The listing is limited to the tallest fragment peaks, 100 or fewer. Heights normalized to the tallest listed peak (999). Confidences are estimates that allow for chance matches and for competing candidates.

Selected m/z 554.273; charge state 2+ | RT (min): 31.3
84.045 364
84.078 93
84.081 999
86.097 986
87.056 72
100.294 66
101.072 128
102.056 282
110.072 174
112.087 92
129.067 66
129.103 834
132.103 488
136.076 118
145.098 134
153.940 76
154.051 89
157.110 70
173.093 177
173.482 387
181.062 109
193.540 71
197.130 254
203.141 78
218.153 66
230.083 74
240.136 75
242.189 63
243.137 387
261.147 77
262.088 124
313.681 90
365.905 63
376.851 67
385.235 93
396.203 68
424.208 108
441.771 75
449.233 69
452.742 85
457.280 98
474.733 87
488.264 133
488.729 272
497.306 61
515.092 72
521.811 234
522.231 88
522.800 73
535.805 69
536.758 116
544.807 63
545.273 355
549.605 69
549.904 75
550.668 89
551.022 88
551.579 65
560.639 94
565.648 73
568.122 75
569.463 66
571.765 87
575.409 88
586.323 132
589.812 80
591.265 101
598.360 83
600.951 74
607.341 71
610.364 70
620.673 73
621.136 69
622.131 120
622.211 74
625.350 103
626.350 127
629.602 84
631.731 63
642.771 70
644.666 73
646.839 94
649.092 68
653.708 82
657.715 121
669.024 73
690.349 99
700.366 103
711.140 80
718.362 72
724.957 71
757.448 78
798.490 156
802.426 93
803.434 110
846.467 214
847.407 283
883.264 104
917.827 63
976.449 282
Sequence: KLTNENM[Oxidation]EI
Estimated confidence: firm, 99%
Competing matches: none in contention
Calculated monoisotopic mass: 1106.5278 Da
Explained intensity: 39%
From protein: Golgin subfamily A member 2 (GOLGA2, Q08379)
Taxon: Homo sapiens
Measured neutral mass: 1106.531 Da
Fragment ions:
84.05 → E-H2O immonium
84.08 → K-NH3 immonium
86.10 → L/I immonium
87.06 → N immonium
102.06 → E immonium
132.10 → y(1)+
242.19 → b(2)+
243.14 → y(2)-H2O+
261.15 → y(2)+
424.21 → b(7)++
457.28 → b(4)+
488.73 → b(8)++
522.23 → y(4)+
545.27 → precursor-H2O++
586.32 → b(5)+
700.37 → b(6)+
847.41 → b(7)+
976.45 → b(8)+

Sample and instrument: The sample derives from Homo sapiens. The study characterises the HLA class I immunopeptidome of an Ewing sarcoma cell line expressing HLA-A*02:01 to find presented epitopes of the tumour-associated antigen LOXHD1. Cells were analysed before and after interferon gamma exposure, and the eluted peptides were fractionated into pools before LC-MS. Experimental condition: run type: fraction series; strain: SK-N-MC expressing HLA-A*02:01; material: cells; health: Ewing sarcoma; treatment: interferon gamma; dose: 100 IU/mL; time: 24 h; extract: HLA class I peptides (bb7.2 immunoprecipitation); fraction: 6. Sample preparation did not include digestion with a protease. Instrument and fragmentation method: Orbitrap Fusion, HCD.